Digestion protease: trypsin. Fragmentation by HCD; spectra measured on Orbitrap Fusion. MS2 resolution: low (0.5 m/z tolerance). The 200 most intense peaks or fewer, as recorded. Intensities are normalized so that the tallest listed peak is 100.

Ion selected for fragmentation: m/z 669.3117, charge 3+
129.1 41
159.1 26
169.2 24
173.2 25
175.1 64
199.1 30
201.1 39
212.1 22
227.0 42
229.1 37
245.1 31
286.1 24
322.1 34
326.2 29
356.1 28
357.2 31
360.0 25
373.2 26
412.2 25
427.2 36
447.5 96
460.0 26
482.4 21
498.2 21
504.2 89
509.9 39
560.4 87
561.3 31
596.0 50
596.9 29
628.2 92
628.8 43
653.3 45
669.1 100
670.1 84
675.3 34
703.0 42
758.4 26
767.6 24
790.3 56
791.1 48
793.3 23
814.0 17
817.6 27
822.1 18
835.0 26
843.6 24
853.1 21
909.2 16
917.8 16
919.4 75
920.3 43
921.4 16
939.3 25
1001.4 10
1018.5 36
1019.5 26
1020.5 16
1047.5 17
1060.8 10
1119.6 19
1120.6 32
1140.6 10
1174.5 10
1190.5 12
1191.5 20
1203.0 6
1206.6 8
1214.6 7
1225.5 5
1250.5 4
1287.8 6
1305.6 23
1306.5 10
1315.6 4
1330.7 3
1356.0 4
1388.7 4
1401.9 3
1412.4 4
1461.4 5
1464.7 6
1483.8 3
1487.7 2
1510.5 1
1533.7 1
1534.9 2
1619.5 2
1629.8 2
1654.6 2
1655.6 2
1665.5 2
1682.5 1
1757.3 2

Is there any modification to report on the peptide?
No, nothing to report.

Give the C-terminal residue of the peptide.
Arginine [R].

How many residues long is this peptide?
Number of residues: 18.

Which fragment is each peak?
175.1 -> y1; 447.5 -> y4; 675.3 -> y6; 790.3 -> y7; 919.4 -> y8; 1018.5 -> y9; 509.9 -> y9++; 1119.6 -> y10; 1190.5 -> y11; 596.0 -> y11++; 1305.6 -> y12; 653.3 -> y12++; 703.0 -> y13++; 1533.7 -> y14; 767.6 -> y14++; 939.3 -> y17++; 245.1 -> b2; 373.2 -> y3-NH3; 1001.4 -> y9-NH3; 758.4 -> y14-H2O++; 227.0 -> b2-H2O; 356.1 -> b3-H2O; 560.4 -> y5 or y10++; 920.3 -> y8 M+1; 1019.5 -> y9 M+1; 1306.5 -> y12 M+1

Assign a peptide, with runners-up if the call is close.
EDEVEVDATVEDDIGKSR
Estimated confidence: 0.99

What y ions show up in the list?
y1, y4, y6, y7, y8, y9, y10, y11, y12, y13, y14 and y17.